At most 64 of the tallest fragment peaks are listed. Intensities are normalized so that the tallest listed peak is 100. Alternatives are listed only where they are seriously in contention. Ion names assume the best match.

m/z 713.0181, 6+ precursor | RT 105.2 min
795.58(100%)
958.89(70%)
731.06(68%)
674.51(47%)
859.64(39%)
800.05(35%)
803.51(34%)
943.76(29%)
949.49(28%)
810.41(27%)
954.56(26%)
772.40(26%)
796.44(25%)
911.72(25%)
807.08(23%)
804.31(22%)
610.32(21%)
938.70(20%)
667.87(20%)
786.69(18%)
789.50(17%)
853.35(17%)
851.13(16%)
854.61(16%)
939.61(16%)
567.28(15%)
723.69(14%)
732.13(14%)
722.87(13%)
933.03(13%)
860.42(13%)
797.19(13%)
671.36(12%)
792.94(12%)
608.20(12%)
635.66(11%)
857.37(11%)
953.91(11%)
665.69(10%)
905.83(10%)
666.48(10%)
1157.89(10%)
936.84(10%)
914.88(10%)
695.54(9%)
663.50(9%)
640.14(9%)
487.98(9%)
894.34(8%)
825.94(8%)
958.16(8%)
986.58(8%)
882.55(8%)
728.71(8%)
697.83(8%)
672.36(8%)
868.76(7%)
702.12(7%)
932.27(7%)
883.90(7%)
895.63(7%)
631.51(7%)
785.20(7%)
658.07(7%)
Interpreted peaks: 674.51 y10++, 731.06 y11++, 795.58 y12++, 868.76 y20+++, 859.64 b8, 1157.89 b20++, 895.63 b23+++, 938.70 b9-H2O or b24+++
Possible sequences: {"LMAQSSIKPMVNQIEVHPYFNQQELQEFC[Carbamidomethyl]DRHDIK": "good, 90%"}
Modifications: carbamidomethylation on C29; Chemical formula: C187H290N52O57S3; Precursor error: +2.2 ppm; Explained intensity: 26%

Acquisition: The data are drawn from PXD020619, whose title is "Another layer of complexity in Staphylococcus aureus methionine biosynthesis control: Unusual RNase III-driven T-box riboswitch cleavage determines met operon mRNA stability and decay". Taxonomy: Staphylococcus aureus subsp. aureus str. Newman. The digestion used trypsin. Which fragmentation method? CID. Fragment masses are of low resolution, good to about 0.5 m/z.